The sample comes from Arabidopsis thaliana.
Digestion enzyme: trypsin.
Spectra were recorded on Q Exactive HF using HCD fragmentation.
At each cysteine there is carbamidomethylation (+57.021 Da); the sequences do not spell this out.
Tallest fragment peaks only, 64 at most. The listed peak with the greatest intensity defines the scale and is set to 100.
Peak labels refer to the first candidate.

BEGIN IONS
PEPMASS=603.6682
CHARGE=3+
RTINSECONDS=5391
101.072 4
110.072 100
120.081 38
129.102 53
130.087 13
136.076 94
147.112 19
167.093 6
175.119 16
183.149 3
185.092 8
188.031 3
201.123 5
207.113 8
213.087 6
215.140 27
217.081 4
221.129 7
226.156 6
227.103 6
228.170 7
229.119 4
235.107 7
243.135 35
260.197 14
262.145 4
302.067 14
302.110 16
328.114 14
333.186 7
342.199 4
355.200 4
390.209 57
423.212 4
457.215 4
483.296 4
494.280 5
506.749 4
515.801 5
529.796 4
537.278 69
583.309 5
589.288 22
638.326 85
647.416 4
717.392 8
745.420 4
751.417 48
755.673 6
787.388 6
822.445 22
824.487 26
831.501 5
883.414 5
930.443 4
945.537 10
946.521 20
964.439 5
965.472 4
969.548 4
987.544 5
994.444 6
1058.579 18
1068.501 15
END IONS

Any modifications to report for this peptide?
Negative.

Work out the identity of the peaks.
120.081 imm(F) | 136.076 imm(Y) | 175.119 y1 | 201.123 internal SL | 207.113 internal YA-CO | 215.140 a2 | 226.156 internal KP | 228.170 internal VK | 229.119 internal EV | 235.107 internal YA | 243.135 b2 | 333.186 y3 | 342.199 b3 | 355.200 internal PGSL | 390.209 y4 | 494.280 b9^2+ | 529.796 b10^2+ | 537.278 y5 | 638.326 y6 | 751.417 y7 | 822.445 y8 | 824.487 b8 | 969.548 b9-H2O | 987.544 b9 | 1058.579 b10

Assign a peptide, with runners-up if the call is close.
LEVKPGSLYALTFGASR
ID confidence: high